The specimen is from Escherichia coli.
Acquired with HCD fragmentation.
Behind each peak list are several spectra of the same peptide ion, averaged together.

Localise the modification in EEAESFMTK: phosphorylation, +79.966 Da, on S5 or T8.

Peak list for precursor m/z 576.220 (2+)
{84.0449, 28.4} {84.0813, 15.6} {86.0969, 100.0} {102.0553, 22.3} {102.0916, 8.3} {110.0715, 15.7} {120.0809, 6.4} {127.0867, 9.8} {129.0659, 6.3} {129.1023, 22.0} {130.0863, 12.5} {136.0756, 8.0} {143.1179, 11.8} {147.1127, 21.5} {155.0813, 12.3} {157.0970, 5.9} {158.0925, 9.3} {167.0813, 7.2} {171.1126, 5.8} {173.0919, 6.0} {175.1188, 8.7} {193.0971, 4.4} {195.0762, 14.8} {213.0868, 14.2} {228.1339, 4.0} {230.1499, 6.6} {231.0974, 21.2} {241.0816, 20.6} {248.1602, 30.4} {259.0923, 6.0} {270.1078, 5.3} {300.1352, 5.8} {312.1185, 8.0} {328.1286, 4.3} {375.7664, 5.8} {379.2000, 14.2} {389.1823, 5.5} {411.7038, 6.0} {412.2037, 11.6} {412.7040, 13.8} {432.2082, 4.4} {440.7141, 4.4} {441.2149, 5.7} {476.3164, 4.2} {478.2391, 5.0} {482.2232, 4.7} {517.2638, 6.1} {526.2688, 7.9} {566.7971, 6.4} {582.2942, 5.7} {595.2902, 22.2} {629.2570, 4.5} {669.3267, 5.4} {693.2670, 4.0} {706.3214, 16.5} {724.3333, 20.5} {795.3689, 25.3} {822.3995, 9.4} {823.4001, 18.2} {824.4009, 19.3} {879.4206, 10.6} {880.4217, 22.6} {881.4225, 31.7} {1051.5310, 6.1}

When tested against y2+ at 248.1602, y3+ at 379.2000 and y4+ at 526.2688, the placement at S5 holds and the placement at T8 does not. S5 is the site: EEAES[Phospho]FMTK.

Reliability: 99%
Peaks accounted for: 84.0449: E-H2O immonium, 84.0813: K-NH3 immonium, 102.0553: a1+, 120.0809: F immonium, 129.1023: y1-H2O+, 130.0863: y1-NH3+, 147.1127: y1+, 230.1499: y2-H2O+, 231.0974: a2+, 241.0816: b2-H2O+, 248.1602: y2+, 259.0923: b2+, 312.1185: b3-H2O+, 379.2000: y3+, 526.2688: y4+, 595.2902: y5-H3PO4+, 693.2670: y5+, 724.3333: y6-H3PO4+, 795.3689: y7-H3PO4+